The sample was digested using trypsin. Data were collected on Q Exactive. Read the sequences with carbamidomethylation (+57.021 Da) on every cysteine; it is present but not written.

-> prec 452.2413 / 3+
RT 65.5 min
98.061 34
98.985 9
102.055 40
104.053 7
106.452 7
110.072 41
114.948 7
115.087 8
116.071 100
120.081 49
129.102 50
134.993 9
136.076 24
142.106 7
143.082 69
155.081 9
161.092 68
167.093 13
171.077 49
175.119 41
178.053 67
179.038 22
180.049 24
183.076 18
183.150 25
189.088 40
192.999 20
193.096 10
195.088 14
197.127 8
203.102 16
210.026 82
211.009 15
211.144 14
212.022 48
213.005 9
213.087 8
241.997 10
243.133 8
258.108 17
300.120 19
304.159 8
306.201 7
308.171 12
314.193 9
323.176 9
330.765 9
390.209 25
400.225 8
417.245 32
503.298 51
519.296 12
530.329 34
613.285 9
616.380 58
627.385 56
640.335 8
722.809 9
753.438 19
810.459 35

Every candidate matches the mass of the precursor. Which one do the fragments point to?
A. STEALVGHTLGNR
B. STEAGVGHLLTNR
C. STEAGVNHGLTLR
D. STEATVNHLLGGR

B
Series b and y, matched ions: 3 for A, 8 for B, 4 for C and 3 for D.

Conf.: almost certain, 99%
Peak assignments: [(102.055, "E immonium"), (110.072, "H immonium"), (161.092, "a_2+"), (171.077, "b_2-H2O+"), (175.119, "y_1+"), (189.088, "b_2+"), (258.108, "internal-EAG"), (300.120, "b_3-H2O+"), (308.171, "internal-GHL"), (390.209, "y_3+"), (503.298, "y_4+"), (519.296, "y_10++"), (616.380, "y_5+"), (753.438, "y_6+"), (810.459, "y_7+")]